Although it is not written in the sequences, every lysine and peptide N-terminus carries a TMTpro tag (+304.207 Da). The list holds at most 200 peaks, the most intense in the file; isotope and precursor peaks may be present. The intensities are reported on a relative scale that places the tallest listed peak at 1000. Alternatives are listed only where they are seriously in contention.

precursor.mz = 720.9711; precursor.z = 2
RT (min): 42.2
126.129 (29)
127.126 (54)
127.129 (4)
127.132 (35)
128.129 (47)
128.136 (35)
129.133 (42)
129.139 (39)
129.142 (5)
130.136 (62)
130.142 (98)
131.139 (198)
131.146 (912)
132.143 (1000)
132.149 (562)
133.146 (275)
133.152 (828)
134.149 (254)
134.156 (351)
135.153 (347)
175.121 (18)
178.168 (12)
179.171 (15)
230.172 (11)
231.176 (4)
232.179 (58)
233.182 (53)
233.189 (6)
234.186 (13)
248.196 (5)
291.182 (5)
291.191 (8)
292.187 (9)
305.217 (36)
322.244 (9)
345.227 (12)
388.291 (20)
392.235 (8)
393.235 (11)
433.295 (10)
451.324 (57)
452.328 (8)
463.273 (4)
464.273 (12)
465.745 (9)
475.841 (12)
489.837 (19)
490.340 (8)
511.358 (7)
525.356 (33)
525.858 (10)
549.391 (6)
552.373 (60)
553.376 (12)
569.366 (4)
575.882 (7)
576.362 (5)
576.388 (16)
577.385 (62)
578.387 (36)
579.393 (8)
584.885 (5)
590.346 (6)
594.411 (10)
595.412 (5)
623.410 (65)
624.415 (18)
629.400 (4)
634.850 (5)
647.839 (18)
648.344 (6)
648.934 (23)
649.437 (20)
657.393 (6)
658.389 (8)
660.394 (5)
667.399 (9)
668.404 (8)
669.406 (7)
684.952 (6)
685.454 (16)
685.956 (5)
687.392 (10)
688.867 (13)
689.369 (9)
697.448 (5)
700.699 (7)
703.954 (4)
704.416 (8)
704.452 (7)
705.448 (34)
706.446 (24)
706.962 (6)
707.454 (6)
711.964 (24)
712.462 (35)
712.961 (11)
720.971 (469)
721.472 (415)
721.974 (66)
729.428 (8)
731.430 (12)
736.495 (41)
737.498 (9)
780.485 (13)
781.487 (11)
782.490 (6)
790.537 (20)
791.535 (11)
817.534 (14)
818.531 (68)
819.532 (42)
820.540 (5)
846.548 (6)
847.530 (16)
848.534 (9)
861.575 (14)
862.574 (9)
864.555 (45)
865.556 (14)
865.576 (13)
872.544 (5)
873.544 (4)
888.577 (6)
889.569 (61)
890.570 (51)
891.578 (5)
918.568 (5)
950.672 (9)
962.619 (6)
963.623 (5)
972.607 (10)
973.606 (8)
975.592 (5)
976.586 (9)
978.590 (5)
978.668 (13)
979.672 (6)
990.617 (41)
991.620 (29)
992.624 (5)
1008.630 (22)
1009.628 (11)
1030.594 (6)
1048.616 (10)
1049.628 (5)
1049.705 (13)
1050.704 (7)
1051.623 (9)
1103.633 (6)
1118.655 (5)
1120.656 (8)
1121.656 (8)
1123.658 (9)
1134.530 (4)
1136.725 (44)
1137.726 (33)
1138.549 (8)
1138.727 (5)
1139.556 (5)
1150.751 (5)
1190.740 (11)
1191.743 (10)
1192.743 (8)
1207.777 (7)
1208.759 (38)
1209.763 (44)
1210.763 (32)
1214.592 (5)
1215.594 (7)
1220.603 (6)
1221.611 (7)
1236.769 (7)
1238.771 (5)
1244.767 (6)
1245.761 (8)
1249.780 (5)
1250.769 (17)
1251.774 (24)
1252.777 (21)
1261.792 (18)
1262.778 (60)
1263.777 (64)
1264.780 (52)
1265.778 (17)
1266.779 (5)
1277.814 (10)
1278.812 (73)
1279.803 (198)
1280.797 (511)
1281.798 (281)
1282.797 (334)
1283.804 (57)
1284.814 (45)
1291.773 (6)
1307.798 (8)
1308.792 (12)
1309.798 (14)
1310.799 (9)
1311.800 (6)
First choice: VTTVLATK, fairly high, 85%
Molecular formula: C53[13C]14H119N11[15N]4O18
Monoisotopic mass: 1439.9209 Da
Precursor mass error: +4.7 ppm
Share of listed intensity explained: 68%
Cleavages seen: 4 of 7
Source protein: Vacuolar protein sorting 13D (Vps13d, B1ART2)
Position in protein: 1326-1333
Organism: Mus musculus
Explained peaks: reporter = 132.143 | reporter = 131.146 | reporter = 133.152 | reporter = 132.149 | p 2+ = 720.971 | p 2+ M+1 = 721.472 | reporter = 134.156 | reporter = 135.153 | reporter = 133.146 | reporter = 134.149 | reporter = 131.139 | reporter = 130.142 | b5 = 818.531 | p 2+ M+2 = 721.974 | y3 = 623.410 | reporter = 130.136 | b6 = 889.569 | y2 = 552.373 | y1 = 451.324 | reporter = 127.126 | b6 M+1 = 890.570 | reporter = 128.129 | b5 M+1 = 819.532 | reporter = 129.133 | y4 = 736.495 | b7 = 990.617 | reporter = 129.139 | cleaved tag = 305.217 | p-NH3 2+ = 712.462 | reporter = 127.132 | reporter = 128.136 | b4 = 705.448 | b7 M+1 = 991.620 | reporter = 126.129 | p-H2O 2+ = 711.964 | b4 M+1 = 706.446 | a5 = 790.537 | y3 M+1 = 624.415 | a6 = 861.575 | y5-H2O = 817.534 | y2 M+1 = 553.376 | p-NH3 2+ M+1 = 712.961 | a5 M+1 = 791.535 | b7-H2O = 972.607 | y4 M+1 = 737.498 | a6 M+1 = 862.574 | y1 M+1 = 452.328 | b7-H2O M+1 = 973.606 | b4 M+2 = 707.454 | a7 = 962.619 | b5 M+2 = 820.540 | b7 M+2 = 992.624 | b6 M+2 = 891.578 | reporter = 129.142 | a7 M+1 = 963.623 | reporter = 127.129

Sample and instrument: The origin of the sample is Mus musculus. Sample conditions: run type: fraction series; material: neocortex; fraction: basic pH fraction 30. Protease: trypsin. Fragmentation by HCD; spectra measured on Orbitrap Exploris 480.